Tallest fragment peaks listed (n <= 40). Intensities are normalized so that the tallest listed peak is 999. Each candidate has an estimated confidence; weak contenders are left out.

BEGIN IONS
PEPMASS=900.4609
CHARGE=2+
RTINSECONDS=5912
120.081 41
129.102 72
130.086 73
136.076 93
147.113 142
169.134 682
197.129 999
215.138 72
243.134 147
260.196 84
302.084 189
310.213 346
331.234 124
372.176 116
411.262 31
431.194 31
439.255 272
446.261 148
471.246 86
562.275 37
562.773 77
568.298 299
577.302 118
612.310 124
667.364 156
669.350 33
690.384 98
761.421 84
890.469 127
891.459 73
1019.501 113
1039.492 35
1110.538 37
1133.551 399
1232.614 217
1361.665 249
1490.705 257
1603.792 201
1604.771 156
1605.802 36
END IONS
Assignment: PVIEEVNEEALMDAIK
Assignment confidence: firm, 99%
Elemental formula: C78H130N18O28S; Error: +2.8 ppm; Backbone bonds with an ion: 14 of 15; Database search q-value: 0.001; From protein: Nascent polypeptide-associated complex subunit alpha-like protein 4 (At4g10480, Q9SZY1); Residues: 4-19; Taxon: Arabidopsis thaliana; Order taken from the database: P1-V2
Peak assignments: 129.10 [y1-H2O] | 130.09 [y1-NH3] | 147.11 [y1] | 169.13 [a2] | 197.13 [b2] | 215.14 [IE-CO internal] | 243.13 [IE internal] | 260.20 [y2] | 310.21 [b3] | 331.23 [y3] | 372.18 [IEE internal] | 411.26 [a4] | 431.19 [ALMD internal] | 439.26 [b4] | 446.26 [y4] | 471.25 [VIEE internal] | 568.30 [b5] | 577.30 [y5] | 667.36 [b6] | 690.38 [y6] | 761.42 [y7] | 890.47 [y8] | 891.46 [parent-H2O 2+] | 1019.50 [y9] | 1039.49 [b9] | 1110.54 [b10] | 1133.55 [y10] | 1232.61 [y11] | 1361.67 [y12] | 1490.71 [y13] | 1603.79 [y14]

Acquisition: The sample was taken from Arabidopsis thaliana. Recorded for this sample: strain: Columbia-0; genotype: wild type. The protease used was trypsin. These are HCD spectra acquired on Q Exactive HF.